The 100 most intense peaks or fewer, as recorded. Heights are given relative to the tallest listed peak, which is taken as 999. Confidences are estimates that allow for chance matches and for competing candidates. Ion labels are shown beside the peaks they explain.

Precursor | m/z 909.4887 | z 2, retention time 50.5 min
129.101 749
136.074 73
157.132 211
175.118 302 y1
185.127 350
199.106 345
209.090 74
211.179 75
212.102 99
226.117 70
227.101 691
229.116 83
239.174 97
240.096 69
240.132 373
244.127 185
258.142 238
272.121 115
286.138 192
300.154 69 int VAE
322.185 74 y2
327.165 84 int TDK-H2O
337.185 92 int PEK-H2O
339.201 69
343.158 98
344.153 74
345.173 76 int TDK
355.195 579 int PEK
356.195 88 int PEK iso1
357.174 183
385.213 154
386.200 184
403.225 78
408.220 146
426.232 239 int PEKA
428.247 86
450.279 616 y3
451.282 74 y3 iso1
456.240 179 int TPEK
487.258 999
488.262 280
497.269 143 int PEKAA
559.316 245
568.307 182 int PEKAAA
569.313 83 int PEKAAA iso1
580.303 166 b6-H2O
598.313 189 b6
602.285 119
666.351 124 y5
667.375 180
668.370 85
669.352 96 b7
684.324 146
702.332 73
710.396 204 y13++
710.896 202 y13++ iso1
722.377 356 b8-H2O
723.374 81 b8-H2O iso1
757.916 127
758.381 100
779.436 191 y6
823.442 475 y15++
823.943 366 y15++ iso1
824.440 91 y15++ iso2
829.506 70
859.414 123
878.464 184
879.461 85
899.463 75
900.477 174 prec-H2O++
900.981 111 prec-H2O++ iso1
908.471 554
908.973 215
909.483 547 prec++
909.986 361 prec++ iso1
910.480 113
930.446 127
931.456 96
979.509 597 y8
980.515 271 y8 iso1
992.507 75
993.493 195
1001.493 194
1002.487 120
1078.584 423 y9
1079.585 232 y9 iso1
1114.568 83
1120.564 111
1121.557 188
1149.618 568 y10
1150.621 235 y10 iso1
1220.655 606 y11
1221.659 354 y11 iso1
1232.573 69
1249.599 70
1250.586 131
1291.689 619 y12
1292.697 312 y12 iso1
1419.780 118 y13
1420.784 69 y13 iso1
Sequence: ATPEKAAAVAELTDKFR
Match confidence: near certain
Mods: none
Elemental formula: C80H132N22O26
Precursor mass error: -3.0 ppm
Backbone bonds with an ion: 12 of 16
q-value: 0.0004
From protein: Large ribosomal subunit protein uL10 (rplJ, P41103)
Species: Streptomyces coelicolor

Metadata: Organism: Streptomyces coelicolor A3(2). Recorded for this sample: strain: A3(2); material: 70S ribosome fraction; genotype: wblC deletion mutant; treatment: tetracycline; dose: 0.25 µg/ml; time: 2 h. Protease used: trypsin. Fragmentation by HCD; spectra measured on Q Exactive.